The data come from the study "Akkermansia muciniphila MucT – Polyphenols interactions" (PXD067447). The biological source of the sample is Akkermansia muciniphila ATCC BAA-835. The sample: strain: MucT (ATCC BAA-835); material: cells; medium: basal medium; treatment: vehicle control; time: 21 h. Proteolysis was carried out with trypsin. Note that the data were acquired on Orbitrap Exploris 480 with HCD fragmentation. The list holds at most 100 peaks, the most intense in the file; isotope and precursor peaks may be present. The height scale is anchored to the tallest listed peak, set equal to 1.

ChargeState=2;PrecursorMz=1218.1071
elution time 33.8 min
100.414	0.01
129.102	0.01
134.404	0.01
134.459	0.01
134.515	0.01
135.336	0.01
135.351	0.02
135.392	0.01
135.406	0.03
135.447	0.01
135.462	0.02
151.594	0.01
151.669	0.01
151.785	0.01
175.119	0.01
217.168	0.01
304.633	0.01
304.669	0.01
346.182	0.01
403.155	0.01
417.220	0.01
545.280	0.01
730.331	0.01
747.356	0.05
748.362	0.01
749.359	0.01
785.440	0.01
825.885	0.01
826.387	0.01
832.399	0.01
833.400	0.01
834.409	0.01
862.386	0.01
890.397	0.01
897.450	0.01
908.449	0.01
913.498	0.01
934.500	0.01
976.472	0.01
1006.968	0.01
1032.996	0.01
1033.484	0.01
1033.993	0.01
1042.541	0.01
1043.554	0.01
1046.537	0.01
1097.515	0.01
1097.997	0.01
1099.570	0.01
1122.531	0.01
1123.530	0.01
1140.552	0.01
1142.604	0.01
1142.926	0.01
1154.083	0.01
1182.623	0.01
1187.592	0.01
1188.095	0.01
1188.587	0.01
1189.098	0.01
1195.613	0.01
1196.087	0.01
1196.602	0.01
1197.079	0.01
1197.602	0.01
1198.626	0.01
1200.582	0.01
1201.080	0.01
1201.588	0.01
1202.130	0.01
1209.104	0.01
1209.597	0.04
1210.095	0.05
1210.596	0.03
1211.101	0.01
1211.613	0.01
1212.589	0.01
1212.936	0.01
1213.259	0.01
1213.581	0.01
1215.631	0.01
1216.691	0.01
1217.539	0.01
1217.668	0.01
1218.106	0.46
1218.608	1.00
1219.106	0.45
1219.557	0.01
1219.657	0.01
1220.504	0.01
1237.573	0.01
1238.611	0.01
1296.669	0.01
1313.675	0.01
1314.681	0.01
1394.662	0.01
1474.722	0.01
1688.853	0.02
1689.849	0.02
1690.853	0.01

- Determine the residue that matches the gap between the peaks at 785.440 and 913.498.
  The interval measures 128.058 and matches glutamine (Q), residue mass 128.059.

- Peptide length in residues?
  Its length is 21 residues.

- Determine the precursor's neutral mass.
  2434.200 Da, which is the difference m/z − 1.00728 multiplied by 2.

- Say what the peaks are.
  y1 +R: 175.12
y3 +GN: 346.18
y4 +A: 417.22
y5 +Q: 545.28
y7 +AM: 747.36
y8 +D: 862.39
y10 +FL: 1122.53
y11 +D: 1237.57
y14^2+ +QER: 825.89
y15^2+ +E: 890.40
y18^2+ +LTA: 1033.00
y19^2+ +E: 1097.52
b7: 785.44
b8 +Q: 913.50
b9 +E: 1042.54
b10 +R: 1198.63
b11 +D: 1313.68
b14 +FLD: 1688.85
y7-NH3: 730.33
parent-H2O^2+: 1209.10
parent-NH3^2+: 1209.60
parent^2+: 1218.11
y7 isotope: 748.36
y7 2nd isotope: 749.36
y14^2+ isotope: 826.39
y10 isotope: 1123.53
parent-NH3^2+ isotope: 1210.10
parent-NH3^2+ 2nd isotope: 1210.60
parent-NH3^2+ 3rd isotope: 1211.10
parent^2+ isotope: 1218.61
parent^2+ 2nd isotope: 1219.11
b11 isotope: 1314.68
b14 isotope: 1689.85
b14 2nd isotope: 1690.85

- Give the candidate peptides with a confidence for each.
  KLELTAEQERDFLDAMQAGNR
Confidence: firm, 99%

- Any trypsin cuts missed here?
  Missed cleavages: 2; C-terminal to K1 and R10.